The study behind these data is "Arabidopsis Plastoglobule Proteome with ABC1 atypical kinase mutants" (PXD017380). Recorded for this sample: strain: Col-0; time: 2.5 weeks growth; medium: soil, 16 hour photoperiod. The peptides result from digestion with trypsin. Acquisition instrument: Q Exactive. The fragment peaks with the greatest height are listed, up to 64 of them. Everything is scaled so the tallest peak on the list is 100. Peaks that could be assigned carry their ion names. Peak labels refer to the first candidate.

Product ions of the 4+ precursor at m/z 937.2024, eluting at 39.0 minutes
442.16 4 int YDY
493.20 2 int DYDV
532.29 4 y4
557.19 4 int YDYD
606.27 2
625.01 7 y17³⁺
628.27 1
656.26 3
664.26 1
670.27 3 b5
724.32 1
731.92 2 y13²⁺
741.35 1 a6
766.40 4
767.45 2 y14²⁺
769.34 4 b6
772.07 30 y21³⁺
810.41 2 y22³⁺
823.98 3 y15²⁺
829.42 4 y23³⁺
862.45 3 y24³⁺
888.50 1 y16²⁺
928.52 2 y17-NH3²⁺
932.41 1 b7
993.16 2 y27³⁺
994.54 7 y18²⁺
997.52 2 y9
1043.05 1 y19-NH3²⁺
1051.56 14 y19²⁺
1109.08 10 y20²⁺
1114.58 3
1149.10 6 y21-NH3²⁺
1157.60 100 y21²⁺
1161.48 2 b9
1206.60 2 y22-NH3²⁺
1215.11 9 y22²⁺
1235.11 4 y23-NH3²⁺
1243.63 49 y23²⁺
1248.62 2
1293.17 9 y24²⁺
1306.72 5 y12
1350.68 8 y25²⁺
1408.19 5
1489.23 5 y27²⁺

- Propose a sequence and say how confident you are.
  IYDYDVYNDVGDPDNDPELARPVIGGLTHPYPR
Estimated probability: 0.99
Also possible: -

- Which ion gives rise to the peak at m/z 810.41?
  Peak m/z 810.41 -> y22³⁺: the last 22 residues (DPDNDPELARPVIGGLTHPYPR), charge 3+.

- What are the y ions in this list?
  y4, y9, y12, y13, y14, y15, y16, y17, y18, y19, y20, y21, y22, y23, y24, y25 and y27.

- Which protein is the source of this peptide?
  Lipoxygenase 2, chloroplastic (LOX2, P38418), residues 240 to 272 (not unique: other genes encoding it, 2).